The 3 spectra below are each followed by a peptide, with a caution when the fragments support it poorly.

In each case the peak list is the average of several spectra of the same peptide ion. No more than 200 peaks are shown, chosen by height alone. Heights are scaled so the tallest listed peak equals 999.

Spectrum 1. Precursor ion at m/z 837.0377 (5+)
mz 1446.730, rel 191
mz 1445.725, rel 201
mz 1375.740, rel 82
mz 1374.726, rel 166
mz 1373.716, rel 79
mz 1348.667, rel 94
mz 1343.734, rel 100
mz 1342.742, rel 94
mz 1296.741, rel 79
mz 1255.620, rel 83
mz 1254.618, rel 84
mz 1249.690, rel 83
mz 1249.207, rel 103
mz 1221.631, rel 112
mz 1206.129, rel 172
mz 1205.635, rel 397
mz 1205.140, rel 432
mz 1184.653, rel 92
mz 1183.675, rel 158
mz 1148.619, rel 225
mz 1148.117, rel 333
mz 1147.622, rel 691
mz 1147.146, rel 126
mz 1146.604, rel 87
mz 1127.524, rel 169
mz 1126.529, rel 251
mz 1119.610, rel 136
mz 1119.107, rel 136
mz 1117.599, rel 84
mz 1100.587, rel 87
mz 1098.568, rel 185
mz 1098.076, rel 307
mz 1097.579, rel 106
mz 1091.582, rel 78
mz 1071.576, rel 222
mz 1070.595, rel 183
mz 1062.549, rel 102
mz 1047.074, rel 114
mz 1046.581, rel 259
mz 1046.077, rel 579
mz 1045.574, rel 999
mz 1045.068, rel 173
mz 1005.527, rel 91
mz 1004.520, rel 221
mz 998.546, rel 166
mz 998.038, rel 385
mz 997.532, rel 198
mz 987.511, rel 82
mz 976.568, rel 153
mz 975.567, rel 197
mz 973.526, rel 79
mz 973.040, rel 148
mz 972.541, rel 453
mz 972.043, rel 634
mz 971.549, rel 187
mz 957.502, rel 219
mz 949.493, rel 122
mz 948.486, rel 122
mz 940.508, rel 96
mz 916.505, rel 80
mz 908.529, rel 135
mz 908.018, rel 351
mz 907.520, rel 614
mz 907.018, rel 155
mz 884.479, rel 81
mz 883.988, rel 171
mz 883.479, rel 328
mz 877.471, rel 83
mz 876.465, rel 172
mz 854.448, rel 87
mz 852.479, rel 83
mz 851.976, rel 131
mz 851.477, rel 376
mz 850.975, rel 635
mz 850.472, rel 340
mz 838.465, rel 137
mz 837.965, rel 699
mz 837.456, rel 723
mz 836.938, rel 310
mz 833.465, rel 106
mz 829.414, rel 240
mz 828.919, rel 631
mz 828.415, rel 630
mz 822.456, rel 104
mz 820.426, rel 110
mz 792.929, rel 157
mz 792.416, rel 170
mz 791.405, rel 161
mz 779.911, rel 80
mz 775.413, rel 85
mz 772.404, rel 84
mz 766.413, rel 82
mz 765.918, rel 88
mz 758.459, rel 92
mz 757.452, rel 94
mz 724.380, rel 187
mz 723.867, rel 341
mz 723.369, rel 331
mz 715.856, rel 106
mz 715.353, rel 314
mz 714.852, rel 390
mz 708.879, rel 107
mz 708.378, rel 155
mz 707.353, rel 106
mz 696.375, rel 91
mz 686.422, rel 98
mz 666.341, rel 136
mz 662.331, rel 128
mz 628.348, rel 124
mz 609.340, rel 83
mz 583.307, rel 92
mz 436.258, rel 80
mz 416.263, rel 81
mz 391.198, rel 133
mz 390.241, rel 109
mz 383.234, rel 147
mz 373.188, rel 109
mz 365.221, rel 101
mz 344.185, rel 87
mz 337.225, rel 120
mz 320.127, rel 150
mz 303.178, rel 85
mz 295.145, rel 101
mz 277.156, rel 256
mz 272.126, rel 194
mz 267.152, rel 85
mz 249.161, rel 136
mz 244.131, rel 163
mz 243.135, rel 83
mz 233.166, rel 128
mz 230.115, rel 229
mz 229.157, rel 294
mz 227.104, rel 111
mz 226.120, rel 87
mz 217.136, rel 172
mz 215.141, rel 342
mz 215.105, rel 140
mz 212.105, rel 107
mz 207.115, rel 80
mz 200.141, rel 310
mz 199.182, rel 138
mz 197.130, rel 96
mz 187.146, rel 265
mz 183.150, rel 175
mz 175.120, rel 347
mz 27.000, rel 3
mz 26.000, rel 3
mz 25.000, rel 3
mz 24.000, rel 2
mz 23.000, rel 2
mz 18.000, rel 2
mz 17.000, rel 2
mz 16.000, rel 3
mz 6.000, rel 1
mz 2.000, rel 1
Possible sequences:
* IFSGSYAEN(+0.98)AAFNPTLPPLQGALILLNLKGYDYPDIQR | outside chance
* IFSGSYAENAAFN(+0.98)PTLPPLQGALILLNLKGYDYPDIQR | outside chance
* IFSGSYAENAAFNPTLPPLQGALILLN(+0.98)LKGYDYPDIQR | outside chance
Positional isomers that this scan does not fully resolve.
Ion assignments for the leading candidate:
ion	m/z
y1	175.120
y2	303.178
y3	416.263
y5	628.348
y6	791.405
y9	1126.529
y10	1254.618
y14²⁺	854.448
y22²⁺	1249.207
y23-H2O²⁺	1296.741
a2	233.166
p-H2O⁵⁺	833.465
y9 13C	1127.524
y22²⁺ 13C	1249.690
y10 13C	1255.620

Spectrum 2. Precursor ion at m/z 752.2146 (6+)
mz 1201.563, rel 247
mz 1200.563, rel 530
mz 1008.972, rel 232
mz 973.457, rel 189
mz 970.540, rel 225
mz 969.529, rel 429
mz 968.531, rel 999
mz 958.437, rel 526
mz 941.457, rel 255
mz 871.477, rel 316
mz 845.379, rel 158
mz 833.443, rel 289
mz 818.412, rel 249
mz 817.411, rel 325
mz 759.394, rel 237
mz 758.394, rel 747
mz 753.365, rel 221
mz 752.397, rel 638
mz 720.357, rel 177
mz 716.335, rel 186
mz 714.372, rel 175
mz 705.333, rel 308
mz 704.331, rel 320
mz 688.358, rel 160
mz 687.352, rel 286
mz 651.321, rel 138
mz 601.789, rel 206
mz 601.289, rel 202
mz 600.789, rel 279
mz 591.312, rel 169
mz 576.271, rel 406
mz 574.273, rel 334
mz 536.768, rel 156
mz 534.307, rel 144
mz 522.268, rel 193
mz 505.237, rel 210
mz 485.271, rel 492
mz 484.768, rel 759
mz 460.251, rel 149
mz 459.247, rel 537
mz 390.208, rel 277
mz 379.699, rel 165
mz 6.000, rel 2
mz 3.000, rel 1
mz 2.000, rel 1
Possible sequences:
* IADRMEQNLELLATAETWDN(+0.98)GKPIRETSAADVPLAIDHFR | probable
Ion assignments:
ion	m/z
y3	459.247
y4	574.273
y5	687.352
y6	758.394
y6²⁺	379.699
y7	871.477
y8	968.531
y8²⁺	484.768
y9²⁺	534.307
b6	716.335
b8	958.437
b10	1200.563
b10²⁺	600.789
b17-H2O²⁺	941.457
y3 13C	460.251
y8²⁺ 13C	485.271
b10²⁺ 13C	601.289
b10²⁺ 13C2	601.789
y5 13C	688.358
y6 13C	759.394
y8 13C	969.529
y8 13C2	970.540
b10 13C	1201.563

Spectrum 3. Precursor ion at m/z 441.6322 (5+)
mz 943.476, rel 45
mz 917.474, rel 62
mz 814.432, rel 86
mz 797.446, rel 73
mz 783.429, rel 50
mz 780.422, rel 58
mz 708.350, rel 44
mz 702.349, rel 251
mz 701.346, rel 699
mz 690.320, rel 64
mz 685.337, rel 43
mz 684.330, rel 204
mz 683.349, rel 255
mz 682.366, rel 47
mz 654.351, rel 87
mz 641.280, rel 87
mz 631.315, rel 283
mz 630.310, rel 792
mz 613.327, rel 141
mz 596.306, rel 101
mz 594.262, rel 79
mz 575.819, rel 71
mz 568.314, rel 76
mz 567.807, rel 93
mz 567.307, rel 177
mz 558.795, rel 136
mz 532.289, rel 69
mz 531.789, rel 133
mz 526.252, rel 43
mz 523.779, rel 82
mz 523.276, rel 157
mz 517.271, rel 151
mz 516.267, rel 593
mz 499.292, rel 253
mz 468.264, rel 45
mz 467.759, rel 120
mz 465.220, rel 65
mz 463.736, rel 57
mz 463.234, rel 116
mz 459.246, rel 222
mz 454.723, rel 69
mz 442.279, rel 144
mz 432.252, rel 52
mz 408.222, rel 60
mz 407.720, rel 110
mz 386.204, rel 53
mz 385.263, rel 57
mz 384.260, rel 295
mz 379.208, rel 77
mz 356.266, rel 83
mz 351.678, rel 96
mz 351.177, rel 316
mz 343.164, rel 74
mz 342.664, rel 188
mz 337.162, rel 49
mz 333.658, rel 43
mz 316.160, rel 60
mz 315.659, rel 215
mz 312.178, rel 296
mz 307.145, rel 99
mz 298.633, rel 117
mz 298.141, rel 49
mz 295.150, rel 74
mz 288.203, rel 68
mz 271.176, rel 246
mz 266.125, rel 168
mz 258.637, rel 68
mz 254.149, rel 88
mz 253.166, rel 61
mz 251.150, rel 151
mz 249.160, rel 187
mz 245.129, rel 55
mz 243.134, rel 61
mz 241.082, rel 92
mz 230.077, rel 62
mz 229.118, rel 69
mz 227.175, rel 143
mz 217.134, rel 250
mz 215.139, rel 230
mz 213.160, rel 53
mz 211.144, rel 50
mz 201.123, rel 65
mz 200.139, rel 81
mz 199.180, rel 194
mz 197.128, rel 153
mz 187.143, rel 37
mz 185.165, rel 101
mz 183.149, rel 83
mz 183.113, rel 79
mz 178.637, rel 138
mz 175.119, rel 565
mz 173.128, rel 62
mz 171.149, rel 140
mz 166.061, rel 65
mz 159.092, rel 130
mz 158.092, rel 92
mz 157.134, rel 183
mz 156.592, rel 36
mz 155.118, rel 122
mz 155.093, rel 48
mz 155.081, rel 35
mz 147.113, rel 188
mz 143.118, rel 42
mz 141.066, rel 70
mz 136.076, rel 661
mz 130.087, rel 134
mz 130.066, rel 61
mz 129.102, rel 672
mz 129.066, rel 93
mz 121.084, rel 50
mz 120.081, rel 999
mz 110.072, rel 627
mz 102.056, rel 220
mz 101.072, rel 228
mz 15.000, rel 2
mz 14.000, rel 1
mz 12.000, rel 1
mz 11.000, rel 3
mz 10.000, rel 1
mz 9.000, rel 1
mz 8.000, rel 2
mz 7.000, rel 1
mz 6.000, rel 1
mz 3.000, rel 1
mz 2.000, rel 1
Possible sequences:
* KAAIDNAIHQAQELANGFHR | secure
Ion assignments:
ion	m/z
y1	175.119
y2	312.178
y2²⁺	156.592
y3	459.246
y4	516.267
y4²⁺	258.637
y5	630.310
y5²⁺	315.659
y6	701.346
y6²⁺	351.177
y7	814.432
y7²⁺	407.720
y8	943.476
b2	200.139
b3	271.176
b4	384.260
b5	499.292
b6	613.327
b8	797.446
b9²⁺	467.759
b10²⁺	531.789
b11²⁺	567.307
y1-NH3	158.092
y2-NH3	295.150
y5-NH3²⁺	307.145
y6-NH3²⁺	342.664
y8-H2O²⁺	463.234
b2-NH3	183.113
b3-H2O	253.166
b3-NH3	254.149
b6-NH3	596.306
b8-NH3	780.422
b10-NH3²⁺	523.276
b11-NH3²⁺	558.795
a4	356.266
int. ID-CO	201.123
int. EL-CO	215.139
int. ID	229.118
int. DN	230.077
int. EL	243.134
int. IH	251.150
int. HQ	266.125
int. HQA	337.162
int. IDN	343.164
int. IHQ	379.208
int. HQAQ	465.220
imm(Q)	101.072
imm(E)	102.056
imm(H)	110.072
imm(F)	120.081
imm(F) 13C	121.084
y5²⁺ 13C	316.160
y6²⁺ 13C	351.678
b4 13C	385.263
y7²⁺ 13C	408.222
y8-H2O²⁺ 13C	463.736
b9²⁺ 13C	468.264
y4 13C	517.271
b10-NH3²⁺ 13C	523.779
b10²⁺ 13C	532.289
b11²⁺ 13C	567.807
b11²⁺ 13C2	568.314
y5 13C	631.315
y6 13C	702.349

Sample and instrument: The biological material was derived from Escherichia coli. Ions fragmented via HCD.